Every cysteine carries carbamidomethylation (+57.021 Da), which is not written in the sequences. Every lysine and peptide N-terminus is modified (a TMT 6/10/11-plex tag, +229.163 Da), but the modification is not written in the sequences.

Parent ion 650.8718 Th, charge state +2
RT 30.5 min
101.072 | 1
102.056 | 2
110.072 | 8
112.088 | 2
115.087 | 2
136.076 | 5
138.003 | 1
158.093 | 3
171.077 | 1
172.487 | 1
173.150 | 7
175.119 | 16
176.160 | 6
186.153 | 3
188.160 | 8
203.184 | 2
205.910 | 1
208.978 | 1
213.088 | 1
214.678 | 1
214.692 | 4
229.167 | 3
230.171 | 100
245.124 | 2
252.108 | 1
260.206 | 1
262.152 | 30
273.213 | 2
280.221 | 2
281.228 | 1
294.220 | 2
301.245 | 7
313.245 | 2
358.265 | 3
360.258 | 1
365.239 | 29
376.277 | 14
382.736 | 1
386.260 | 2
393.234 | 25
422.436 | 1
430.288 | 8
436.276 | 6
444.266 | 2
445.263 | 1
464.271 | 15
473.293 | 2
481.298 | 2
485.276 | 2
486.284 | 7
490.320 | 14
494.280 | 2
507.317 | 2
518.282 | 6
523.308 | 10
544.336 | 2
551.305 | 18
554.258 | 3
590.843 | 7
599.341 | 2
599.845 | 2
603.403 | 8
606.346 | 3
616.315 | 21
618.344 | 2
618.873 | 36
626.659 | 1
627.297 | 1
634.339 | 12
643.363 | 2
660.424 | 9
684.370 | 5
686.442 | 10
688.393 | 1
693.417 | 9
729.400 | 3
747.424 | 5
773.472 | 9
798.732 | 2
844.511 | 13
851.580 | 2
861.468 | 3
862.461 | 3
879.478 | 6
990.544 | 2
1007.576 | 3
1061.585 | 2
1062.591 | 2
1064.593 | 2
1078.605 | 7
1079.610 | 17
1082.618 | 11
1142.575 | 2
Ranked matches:
- YASM[Oxidation]INK: firm, 99%
Modifications: oxidation on M4; Calculated mass: 1299.7263 Da; Mass error: +2.1 ppm; Cleavages seen: 6 of 6; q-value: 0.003
Ions assigned: 136.076 is imm(Y), 230.171 is cleaved tag, 358.265 is y_1-H2O, 365.239 is a_1, 376.277 is y_1, 393.234 is b_1, 436.276 is a_2, 464.271 is b_2, 473.293 is y_2-NH3, 490.320 is y_2, 523.308 is a_3, 551.305 is b_3, 603.403 is y_3, 618.873 is precursor-CH4SO++, 634.339 is b_4-CH4SO, 686.442 is y_4-CH4SO, 747.424 is b_5-CH4SO, 773.472 is y_5-CH4SO, 844.511 is y_6-CH4SO, 861.468 is b_6-CH4SO

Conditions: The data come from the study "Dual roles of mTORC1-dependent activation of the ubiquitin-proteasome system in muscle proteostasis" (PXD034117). Source organism: Mus musculus. The sample: material: skeletal muscle. Digestion: trypsin. MS used: Q Exactive HF.